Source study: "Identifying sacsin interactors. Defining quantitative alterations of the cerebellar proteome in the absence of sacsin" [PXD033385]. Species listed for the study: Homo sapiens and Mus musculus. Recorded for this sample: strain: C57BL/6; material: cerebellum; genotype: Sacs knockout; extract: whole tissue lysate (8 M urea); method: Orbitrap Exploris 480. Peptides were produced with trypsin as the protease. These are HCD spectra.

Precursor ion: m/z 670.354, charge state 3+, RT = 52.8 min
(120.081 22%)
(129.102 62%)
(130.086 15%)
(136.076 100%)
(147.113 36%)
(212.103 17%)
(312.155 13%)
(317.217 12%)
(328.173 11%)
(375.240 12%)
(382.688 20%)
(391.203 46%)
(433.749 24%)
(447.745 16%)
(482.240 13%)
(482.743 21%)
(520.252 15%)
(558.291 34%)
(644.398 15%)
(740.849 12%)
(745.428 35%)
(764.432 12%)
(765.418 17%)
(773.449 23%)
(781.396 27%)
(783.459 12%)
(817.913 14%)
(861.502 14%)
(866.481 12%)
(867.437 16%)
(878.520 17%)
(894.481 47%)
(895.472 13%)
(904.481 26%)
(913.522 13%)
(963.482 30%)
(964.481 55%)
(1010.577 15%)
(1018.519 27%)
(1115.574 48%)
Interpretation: KFVPHGDIPNMEDVLAVK
How sure: very strong, 99%
Calculated monoisotopic mass: 2008.0452 Da
Intensity explained: 58%
Bond coverage: 11 of 17
Measured neutral mass: 2008.040 Da
Residues whose order the peaks leave open: K1-F2, P4-D7, V14-L15, A16-V17
Ion assignments: y1 +K (147.11), y3 +AV (317.22), y6 +DVL (644.40), y7 +E (773.45), y8 +M (904.48), y9 +N (1018.52), y10 +P (1115.57), y10^2 (558.29), y15^2 (817.91), y16^2 +V (867.44), b3 +KFV (375.24), b7 (781.40), b7^2 (391.20), b8 +I (894.48), b8^2 (447.75), b13^2 (740.85), y1-H2O (129.10), y1-NH3 (130.09), b7-NH3^2 (382.69), a8 (866.48), int(PN) (212.10), int(PHGDI) (520.25), immonium F (120.08)